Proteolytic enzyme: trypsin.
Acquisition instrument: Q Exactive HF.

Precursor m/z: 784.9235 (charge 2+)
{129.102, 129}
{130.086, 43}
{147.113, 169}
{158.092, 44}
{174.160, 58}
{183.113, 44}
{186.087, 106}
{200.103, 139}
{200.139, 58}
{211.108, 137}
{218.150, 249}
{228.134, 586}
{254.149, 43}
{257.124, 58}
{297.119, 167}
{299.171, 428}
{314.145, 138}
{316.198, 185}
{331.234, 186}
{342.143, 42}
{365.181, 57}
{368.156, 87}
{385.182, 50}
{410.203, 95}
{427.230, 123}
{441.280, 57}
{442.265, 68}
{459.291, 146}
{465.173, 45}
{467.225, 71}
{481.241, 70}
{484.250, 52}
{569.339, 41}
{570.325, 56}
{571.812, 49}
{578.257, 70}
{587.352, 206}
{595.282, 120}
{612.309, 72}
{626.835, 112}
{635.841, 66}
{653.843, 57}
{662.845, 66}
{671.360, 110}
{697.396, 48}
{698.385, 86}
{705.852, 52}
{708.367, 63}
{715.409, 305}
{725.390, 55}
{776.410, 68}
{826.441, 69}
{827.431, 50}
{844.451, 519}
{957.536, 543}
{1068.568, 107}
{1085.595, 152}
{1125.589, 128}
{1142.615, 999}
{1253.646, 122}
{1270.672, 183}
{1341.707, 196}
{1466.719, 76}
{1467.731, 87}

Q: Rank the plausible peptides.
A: INAQGQLEQQQLAK
Confidence in the match: 99%

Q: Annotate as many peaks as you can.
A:
y1 147.113
y2 218.150
y3 331.234
y4 459.291
y5 587.352
y6 715.409
y7 844.451
y8 957.536
y9 1085.595
y10 1142.615
y10 2+ 571.812
y11 1270.672
y11 2+ 635.841
y12 1341.707
y12 2+ 671.360
b2 228.134
b3 299.171
b4 427.230
b5 484.250
b6 612.309
b7 725.390
y1-H2O 129.102
y1-NH3 130.086
y4-H2O 441.280
y4-NH3 442.265
y5-NH3 570.325
y6-NH3 698.385
y7-H2O 826.441
y7-NH3 827.431
y9-NH3 1068.568
y10-NH3 1125.589
y11-NH3 1253.646
y11-H2O 2+ 626.835
y12-NH3 2+ 662.845
b2-NH3 211.108
b4-NH3 410.203
b5-NH3 467.225
b6-NH3 595.282
b7-NH3 708.367
a2 200.139
a7 697.396
parent-NH3 2+ 776.410
int. NA-CO 158.092
int. NA 186.087
int. AQ 200.103
int. QQ 257.124
int. NAQ 314.145
int. QQQ 385.182